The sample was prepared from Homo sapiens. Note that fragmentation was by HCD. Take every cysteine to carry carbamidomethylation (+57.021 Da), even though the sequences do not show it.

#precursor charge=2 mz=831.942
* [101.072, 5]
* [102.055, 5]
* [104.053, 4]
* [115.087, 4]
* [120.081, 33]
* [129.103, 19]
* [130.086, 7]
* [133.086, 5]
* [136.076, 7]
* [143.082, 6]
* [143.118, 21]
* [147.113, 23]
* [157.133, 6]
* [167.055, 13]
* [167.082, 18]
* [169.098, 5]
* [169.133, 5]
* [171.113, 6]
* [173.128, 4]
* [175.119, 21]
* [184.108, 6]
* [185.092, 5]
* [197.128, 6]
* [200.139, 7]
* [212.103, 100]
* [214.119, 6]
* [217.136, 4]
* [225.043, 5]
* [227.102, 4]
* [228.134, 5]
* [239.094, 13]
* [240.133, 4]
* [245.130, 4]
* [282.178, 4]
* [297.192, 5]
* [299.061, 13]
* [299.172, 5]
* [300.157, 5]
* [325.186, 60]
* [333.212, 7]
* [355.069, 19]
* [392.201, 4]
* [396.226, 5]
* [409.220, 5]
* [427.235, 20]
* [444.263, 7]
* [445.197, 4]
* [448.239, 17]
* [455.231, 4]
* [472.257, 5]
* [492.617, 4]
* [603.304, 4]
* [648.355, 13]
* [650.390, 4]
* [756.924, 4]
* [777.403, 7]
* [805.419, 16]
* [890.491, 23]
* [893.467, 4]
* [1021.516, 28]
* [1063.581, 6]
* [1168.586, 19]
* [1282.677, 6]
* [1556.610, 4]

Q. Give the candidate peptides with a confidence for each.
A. AVPNLFMLETVDSVK
Reliability: 0.99
Other possibilities: none found

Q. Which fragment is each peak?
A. imm. E (102.055) | imm. M (104.053) | imm. F (120.081) | y1-H2O+ (129.103) | y1-NH3+ (130.086) | a2+ (143.118) | y1+ (147.113) | b2+ (171.113) | int. PNL (325.186) | y3+ (333.212) | int. LFM (392.201) | y4+ (448.239) | int. PNLF (472.257) | y6+ (648.355) | y7+ (777.403) | y8+ (890.491) | y9+ (1021.516) | y10+ (1168.586)

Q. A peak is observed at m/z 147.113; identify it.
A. Ion: y1+. m/z: 147.113. Corresponds to the last residue (K), charge 1+.

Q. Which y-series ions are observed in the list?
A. y1, y3, y4, y6, y7, y8, y9 and y10.

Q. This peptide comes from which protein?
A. Pyridoxal phosphate homeostasis protein (PLPBP, O94903), residues 107 to 121.